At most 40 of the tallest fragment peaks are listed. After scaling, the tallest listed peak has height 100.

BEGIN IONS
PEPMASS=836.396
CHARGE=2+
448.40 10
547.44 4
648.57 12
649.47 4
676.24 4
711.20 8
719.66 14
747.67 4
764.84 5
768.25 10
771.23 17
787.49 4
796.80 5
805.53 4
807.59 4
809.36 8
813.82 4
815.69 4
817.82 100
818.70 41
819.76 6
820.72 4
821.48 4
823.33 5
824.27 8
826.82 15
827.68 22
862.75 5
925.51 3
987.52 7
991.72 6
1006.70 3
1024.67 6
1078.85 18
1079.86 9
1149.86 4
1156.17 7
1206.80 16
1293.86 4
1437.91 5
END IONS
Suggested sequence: SFSGSGASEDVTVSSVR, 0.99
Modified residues: none
Molecular formula: C68H110N20O29
Theoretical neutral mass: 1670.7748 Da
Matched intensity: 36%
Backbone bonds with an ion: 11 of 16
Residues whose order the peaks leave open: S1-F2, V13-R17
Fragment matches: p-H2O++ 827.68, y10 1078.85, y12 1206.80, y15++ 719.66, y6 648.57, b5-H2O or y4 448.40, y10 isotope 1079.86, b11 1024.67, y9 991.72, y8 862.75, y15 1437.91, y14++ 676.24, y7 747.67, y6 isotope 649.47, y13 1293.86, y11 1149.86, y5 547.44, b11-H2O 1006.70, b10 925.51

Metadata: The sample analysed here came from Selaginella moellendorffii. Sample conditions: run type: fraction series; material: green tissue; extract: native protein extract, size exclusion chromatography; fraction: SEC fraction 26. Cleaved with trypsin. For these measurements the instrument was Orbitrap Fusion Lumos. Low-resolution MS/MS; allow 0.5 m/z on fragment masses.